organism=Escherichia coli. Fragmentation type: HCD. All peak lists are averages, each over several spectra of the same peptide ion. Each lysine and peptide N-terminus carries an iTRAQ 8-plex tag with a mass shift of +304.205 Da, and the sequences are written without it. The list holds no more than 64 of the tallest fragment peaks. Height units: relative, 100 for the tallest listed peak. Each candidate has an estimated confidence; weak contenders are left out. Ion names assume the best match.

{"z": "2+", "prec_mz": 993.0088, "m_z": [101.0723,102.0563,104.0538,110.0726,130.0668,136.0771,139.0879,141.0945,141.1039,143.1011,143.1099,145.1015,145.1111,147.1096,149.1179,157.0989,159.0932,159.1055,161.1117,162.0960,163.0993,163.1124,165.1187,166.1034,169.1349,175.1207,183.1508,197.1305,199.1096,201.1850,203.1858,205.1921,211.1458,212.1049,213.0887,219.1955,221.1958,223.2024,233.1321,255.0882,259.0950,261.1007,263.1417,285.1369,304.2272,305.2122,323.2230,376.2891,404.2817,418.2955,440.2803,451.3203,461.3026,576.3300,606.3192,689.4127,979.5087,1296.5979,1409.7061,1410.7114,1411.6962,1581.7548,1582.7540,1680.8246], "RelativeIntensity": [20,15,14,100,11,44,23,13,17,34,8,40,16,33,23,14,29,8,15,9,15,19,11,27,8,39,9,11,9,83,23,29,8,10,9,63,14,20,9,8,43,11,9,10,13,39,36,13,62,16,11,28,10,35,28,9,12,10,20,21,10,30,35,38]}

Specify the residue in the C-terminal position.
Arginine, i.e. R.

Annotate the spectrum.
- imm(H), 110.0726
- b1, 404.2817
- whole tag, 305.2122
- y1, 175.1207
- b3, 576.3300
- y13 M+1, 1582.7540
- y13, 1581.7548
- y4, 606.3192
- y11 M+1, 1410.7114
- y11, 1409.7061
- imm(E), 102.0563
- imm(M), 104.0538
- a1, 376.2891
- y7, 979.5087
- y11 M+2, 1411.6962
- b2, 461.3026
- y10, 1296.5979
- b4, 689.4127

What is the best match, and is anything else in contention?
VGDLSTEMIEHFFR
Assignment confidence: 0.99

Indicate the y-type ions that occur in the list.
y1, y4, y7, y10, y11 and y13.

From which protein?
Histidine biosynthesis bifunctional protein HisB (hisB, P06987), residues 290 to 303.

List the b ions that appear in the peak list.
b1, b2, b3 and b4.